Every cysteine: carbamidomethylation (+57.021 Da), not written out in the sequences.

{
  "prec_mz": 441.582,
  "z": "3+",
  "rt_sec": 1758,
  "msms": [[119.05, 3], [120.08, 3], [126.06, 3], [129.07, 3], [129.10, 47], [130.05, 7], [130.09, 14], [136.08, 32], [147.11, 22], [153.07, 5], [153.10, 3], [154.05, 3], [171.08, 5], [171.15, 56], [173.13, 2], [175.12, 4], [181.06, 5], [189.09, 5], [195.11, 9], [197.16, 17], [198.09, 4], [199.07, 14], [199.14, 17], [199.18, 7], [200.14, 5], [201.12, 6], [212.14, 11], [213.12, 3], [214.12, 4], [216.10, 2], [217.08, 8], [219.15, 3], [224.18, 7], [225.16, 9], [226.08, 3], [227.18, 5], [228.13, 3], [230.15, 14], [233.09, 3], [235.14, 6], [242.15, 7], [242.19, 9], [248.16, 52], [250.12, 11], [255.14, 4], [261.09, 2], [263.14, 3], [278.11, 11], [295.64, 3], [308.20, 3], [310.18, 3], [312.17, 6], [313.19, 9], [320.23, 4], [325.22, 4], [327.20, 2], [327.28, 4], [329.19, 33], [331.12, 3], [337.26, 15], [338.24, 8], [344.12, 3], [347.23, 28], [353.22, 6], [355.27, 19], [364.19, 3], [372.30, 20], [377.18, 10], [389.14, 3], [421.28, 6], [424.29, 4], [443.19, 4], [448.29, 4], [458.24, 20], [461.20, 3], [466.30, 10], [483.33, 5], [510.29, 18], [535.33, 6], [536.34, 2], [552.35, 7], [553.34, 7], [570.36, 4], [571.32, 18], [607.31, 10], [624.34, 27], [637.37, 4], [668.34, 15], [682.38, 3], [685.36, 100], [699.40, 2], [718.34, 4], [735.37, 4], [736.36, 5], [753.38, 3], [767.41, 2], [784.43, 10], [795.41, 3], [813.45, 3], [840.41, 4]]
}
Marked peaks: 147.11 (y1); 248.16 (y2); 347.23 (y3); 510.29 (y4); 624.34 (y5); 753.38 (y6); 840.41 (y7); 242.19 (b2); 355.27 (b3); 483.33 (b4); 570.36 (b5); 699.40 (b6); 813.45 (b7); 129.10 (y1-H2O); 130.09 (y1-NH3); 230.15 (y2-H2O); 607.31 (y5-NH3); 735.37 (y6-H2O); 736.36 (y6-NH3); 224.18 (b2-H2O); 225.16 (b2-NH3); 337.26 (b3-H2O); 466.30 (b4-NH3); 552.35 (b5-H2O); 682.38 (b6-NH3); 327.28 (a3); 331.12 (int(SEN)); 364.19 (int(YVT)); 377.18 (int(NYV)); 136.08 (immonium Y)
Leading candidate: KLLQSENYVTK
Conf.: near certain, 99%
Could also be: none
Intensity explained: 40%
Bonds covered: 9 of 10
Measured neutral mass: 1321.724 Da
Residues the ladder does not order: K1-L2

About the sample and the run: Sample species: Homo sapiens. Note that fragmentation was by HCD.